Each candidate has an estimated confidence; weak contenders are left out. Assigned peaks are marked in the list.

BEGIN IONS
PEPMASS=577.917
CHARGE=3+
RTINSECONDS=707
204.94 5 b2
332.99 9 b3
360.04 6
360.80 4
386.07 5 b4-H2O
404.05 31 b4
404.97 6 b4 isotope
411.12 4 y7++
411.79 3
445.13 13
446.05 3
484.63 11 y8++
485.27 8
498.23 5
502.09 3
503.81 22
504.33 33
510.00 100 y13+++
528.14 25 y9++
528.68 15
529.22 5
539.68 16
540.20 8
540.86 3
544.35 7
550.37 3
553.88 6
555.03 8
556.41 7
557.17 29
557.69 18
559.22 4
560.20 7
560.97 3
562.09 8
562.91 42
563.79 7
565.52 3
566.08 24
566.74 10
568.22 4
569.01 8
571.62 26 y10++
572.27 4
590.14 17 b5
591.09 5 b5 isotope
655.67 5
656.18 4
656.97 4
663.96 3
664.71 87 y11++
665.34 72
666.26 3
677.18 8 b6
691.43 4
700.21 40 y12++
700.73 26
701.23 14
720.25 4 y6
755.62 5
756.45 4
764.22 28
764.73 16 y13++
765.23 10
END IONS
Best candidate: TCQAWSSM(+15.99)TPHSHSR (very strong, 99%)
Theoretical neutral mass: 1730.7253 Da; Explained intensity: 43%; Bonds covered: 8 of 14; From protein: Apolipoprotein(a) (LPA, P08519); Neutral mass: 1730.729 Da; Residues whose order the peaks leave open: T1-C2, P10-R15

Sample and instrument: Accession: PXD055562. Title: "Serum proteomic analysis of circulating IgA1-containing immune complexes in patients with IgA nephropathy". The specimen is from Homo sapiens. Peptides were generated by digestion with trypsin. Which instrument? LTQ Orbitrap Velos. MS2 resolution: low (0.5 m/z tolerance).